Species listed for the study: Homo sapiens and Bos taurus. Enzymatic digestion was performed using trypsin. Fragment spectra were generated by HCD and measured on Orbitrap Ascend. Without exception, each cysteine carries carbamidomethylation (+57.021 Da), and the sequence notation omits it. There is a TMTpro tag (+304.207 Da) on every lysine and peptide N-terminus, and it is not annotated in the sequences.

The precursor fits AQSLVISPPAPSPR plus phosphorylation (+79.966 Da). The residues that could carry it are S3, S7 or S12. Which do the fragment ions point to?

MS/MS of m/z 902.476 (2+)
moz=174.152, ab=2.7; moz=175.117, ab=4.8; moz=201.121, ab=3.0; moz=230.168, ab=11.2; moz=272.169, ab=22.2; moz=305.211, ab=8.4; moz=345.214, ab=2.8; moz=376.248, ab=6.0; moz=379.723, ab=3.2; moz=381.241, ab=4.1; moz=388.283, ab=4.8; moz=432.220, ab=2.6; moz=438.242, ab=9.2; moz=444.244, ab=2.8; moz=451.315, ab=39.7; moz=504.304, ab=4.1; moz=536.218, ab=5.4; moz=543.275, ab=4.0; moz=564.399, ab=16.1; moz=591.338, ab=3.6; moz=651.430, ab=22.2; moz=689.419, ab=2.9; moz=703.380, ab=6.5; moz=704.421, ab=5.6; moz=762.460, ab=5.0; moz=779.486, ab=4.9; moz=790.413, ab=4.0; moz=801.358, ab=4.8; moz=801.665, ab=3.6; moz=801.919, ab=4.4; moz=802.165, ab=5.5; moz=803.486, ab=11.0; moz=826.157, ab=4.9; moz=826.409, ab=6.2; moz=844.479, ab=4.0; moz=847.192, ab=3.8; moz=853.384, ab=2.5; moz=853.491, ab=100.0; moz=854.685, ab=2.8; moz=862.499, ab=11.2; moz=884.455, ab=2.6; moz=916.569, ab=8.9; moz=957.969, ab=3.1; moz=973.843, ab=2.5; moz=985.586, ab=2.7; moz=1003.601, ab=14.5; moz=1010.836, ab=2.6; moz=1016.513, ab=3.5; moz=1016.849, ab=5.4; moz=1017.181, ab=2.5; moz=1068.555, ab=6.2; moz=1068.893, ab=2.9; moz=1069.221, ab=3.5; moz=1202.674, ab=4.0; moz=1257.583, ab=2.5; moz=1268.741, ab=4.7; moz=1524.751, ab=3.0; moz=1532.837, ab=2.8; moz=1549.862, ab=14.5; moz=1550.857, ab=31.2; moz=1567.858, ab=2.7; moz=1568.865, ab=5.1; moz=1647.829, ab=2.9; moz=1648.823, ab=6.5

So it is S12: AQSLVISPPAPS[Phospho]PR. What is seen for y4 at 536.218, y7 at 801.358 and b7 at 1003.601 fits S12 and does not fit S7. Fits S12, not S3: b5 at 803.486, b6 at 916.569 and b7 at 1003.601.

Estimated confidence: 99%
Peak assignments:
mz,ion
853.491,p-H3PO4(2+)
272.169,y2
1003.601,b7
803.486,b5
438.242,y4-H3PO4
916.569,b6
305.211,cleaved tag
703.380,y7-H3PO4
376.248,b1
704.421,b4
536.218,y4
801.358,y7
175.117,y1
1268.741,b10
504.304,b2
790.413,y8-H3PO4
1202.674,y12-H3PO4
591.338,b3
201.121,int SL
985.586,b7-H2O